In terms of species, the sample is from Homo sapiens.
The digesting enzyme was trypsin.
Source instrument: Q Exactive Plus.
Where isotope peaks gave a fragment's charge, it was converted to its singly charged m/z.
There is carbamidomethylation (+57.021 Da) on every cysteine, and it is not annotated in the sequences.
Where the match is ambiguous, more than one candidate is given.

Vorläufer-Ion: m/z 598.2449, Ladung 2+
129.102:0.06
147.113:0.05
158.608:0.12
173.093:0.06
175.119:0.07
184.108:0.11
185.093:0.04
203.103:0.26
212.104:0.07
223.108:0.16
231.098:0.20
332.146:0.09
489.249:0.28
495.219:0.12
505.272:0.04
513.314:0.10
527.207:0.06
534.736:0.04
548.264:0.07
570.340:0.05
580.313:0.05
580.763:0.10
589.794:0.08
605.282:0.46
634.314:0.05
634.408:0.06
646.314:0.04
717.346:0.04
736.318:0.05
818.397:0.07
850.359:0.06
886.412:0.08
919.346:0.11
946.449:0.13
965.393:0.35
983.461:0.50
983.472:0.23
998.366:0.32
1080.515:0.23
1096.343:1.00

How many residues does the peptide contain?
11 residues in total.

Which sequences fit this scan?
TEDNMGGCGVR (very high)

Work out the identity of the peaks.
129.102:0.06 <none>
147.113:0.05 <none>
158.608:0.12 <none>
173.093:0.06 <none>
175.119:0.07 <y1>
184.108:0.11 <none>
185.093:0.04 <none>
203.103:0.26 <a2>
212.104:0.07 <none>
223.108:0.16 <none>
231.098:0.20 <b2>
332.146:0.09 <none>
489.249:0.28 <none>
495.219:0.12 <none>
505.272:0.04 <none>
513.314:0.10 <none>
527.207:0.06 <none>
534.736:0.04 <none>
548.264:0.07 <y5>
570.340:0.05 <none>
580.313:0.05 <none>
580.763:0.10 <none>
589.794:0.08 <none>
605.282:0.46 <y6>
634.314:0.05 <none>
634.408:0.06 <none>
646.314:0.04 <none>
717.346:0.04 <none>
736.318:0.05 <y7>
818.397:0.07 <none>
850.359:0.06 <y8>
886.412:0.08 <none>
919.346:0.11 <none>
946.449:0.13 <none>
965.393:0.35 <y9>
983.461:0.50 <none>
983.472:0.23 <none>
998.366:0.32 <none>
1080.515:0.23 <none>
1096.343:1.00 <none>

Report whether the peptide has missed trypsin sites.
It has none.